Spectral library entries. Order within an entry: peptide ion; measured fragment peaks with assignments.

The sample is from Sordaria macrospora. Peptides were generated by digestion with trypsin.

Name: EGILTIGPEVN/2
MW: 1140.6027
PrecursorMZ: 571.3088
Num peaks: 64
86.097 365 Imm-L/I
87.056 135 Imm-N
126.466 19
127.087 41 GP-CO internal
133.061 999 y1+
143.118 20
155.081 114 GP internal
169.061 19 b2-H2O+
183.113 25
187.071 153 b2+
187.144 19 LT-CO internal
197.128 88 LT-H2O internal
199.108 17 PE-CO internal
211.109 17 EV-H2O internal
215.103 47 y2-NH3+
215.140 42 LT internal
227.102 151 PE internal
229.118 50 EV internal
232.129 190 y2+
243.134 17
254.150 93
256.130 51
272.162 61 a3+
282.144 39 b3-H2O+
284.123 405 GPE internal
284.195 24 GIL internal
300.155 299 b3+
310.213 49
326.170 93 PEV internal
355.197 270
356.182 21
365.182 22
367.232 101
368.217 28
383.192 465 GPEV internal
385.244 78 a4+
397.208 63 IGPE internal
401.201 52
413.239 59 b4+
440.213 35 y4-H2O+
441.195 20 y4-NH3+
451.253 50
458.223 160 y4+
468.281 119
478.265 210
480.248 21
486.293 36 a5+
496.276 450 b5-H2O+
498.251 25
514.286 78 b5+
515.244 259 y5+
553.299 64
564.338 50
579.311 50
581.367 48
591.346 66
597.318 23
609.363 111 b6-H2O+
628.333 53 y6+
648.374 21
666.385 91 b7-H2O+
684.398 23 b7+
789.448 20
892.474 21 b9-H2O+
Estimated confidence: secure